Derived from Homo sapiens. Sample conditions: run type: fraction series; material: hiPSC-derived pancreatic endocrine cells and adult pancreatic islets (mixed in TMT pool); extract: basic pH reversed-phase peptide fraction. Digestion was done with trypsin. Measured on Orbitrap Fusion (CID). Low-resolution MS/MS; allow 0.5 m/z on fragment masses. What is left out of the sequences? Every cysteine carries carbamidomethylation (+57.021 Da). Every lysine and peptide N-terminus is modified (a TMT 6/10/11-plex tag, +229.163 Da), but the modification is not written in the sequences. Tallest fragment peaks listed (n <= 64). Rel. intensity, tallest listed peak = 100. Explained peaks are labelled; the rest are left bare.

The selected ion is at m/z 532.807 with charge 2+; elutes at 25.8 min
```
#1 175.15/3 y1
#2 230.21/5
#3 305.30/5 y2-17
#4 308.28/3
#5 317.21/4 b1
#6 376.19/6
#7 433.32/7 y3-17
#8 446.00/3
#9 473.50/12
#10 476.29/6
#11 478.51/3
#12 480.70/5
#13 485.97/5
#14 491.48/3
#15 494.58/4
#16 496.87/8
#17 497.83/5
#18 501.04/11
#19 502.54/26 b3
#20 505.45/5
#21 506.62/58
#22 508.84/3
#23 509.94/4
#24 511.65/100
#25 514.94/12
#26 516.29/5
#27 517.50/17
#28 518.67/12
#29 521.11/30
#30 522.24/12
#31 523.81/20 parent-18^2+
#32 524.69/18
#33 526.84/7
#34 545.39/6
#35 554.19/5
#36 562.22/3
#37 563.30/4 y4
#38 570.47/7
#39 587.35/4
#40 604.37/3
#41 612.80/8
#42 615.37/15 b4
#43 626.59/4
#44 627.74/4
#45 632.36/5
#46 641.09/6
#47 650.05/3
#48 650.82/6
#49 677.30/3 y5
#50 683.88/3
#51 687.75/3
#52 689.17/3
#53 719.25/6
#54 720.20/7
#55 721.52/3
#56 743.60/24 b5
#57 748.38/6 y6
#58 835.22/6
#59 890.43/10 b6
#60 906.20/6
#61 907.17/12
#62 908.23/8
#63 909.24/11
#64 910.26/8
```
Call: SANIQFR
Conf.: 0.99
Modifications: only the fixed ones; Molecular formula: C44[13C]4H78N13[15N]O13; Calculated mass: 1063.5977 Da; Bonds covered: 6 of 6; Species: Homo sapiens; Stretches of unproven order: none